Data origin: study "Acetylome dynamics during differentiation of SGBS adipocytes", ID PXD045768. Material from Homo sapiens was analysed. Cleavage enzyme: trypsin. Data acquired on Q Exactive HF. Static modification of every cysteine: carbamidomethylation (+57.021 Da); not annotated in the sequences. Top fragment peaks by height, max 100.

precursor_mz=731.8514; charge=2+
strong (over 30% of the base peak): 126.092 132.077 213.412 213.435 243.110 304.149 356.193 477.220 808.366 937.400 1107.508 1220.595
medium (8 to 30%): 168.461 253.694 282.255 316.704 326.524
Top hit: NQLK[+42.0106]ETTEAACR
Reliability: 90%
Modifications: acetylation on K4
Formula: C58H99N19O23S
Error: +0.0 ppm
Intensity explained: 60%
Bond coverage: 5 of 11
Protein match: Glutathione S-transferase kappa 1 (GSTK1, Q9Y2Q3)
Position in protein: 166-177
Protein's organism: Homo sapiens
Residues the ladder does not order: N1-Q2, T6-E8, A9-R12
Peak identities:
ion	m/z
b2	243.110
y8	937.400
y9	1107.508
imm(K(ac)-NH3)	126.092
y7	808.366
y10	1220.595
b3	356.193
y4	477.220